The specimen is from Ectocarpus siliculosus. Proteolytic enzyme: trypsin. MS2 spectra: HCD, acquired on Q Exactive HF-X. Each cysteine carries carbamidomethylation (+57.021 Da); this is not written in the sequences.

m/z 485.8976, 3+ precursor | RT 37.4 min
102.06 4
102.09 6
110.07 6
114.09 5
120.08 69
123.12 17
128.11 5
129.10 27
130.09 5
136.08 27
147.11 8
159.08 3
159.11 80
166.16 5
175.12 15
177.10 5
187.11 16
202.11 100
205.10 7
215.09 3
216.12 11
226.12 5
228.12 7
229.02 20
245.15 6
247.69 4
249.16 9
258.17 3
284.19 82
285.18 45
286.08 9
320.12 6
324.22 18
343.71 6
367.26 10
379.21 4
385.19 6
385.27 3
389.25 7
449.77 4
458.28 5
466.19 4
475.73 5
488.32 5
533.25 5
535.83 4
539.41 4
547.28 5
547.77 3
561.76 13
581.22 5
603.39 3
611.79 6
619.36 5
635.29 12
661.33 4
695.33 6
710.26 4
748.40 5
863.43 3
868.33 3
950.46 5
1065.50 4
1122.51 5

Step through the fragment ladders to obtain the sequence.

Given a precursor m/z of 485.8976 and a charge of 3+, the neutral mass equals 1454.671 Da.

The y ions, taken from the C-terminus, build up from water plus a proton (19.018):
y1 147.11: +128.09 = K
y3 389.25: +242.14 = a mass that would fit E + L/I, or K + N
y4 488.32: +99.07 = V
y5 619.36: +131.04 = M
y6 748.40: +129.04 = E
y7 863.43: +115.03 = D
y8 950.46: +87.03 = S
y9 1065.50: +115.04 = D
y10 1122.51: +57.01 = G
Between the last y ion and the whole peptide (MH+): 333.17 = a gap (residues unknown)

These steps get as far as [333.17]GDSDEMV[242.14]K, leaving the gaps open.

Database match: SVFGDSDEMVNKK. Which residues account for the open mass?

333.17 = SVF (calculated 333.169)
242.14 = NK (calculated 242.138)
The peptide's calculated mass is 1454.671 Da.

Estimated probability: 0.99
Fragment ions: 102.06 E immonium, 120.08 F immonium, 129.10 y1-H2O, 130.09 y1-NH3, 147.11 y1, 159.11 a2, 187.11 b2, 320.12 internal FGD, 389.25 y3, 475.73 y8²⁺, 488.32 y4, 533.25 y9²⁺, 561.76 y10²⁺, 619.36 y5, 635.29 y11²⁺, 748.40 y6, 863.43 y7, 950.46 y8, 1065.50 y9, 1122.51 y10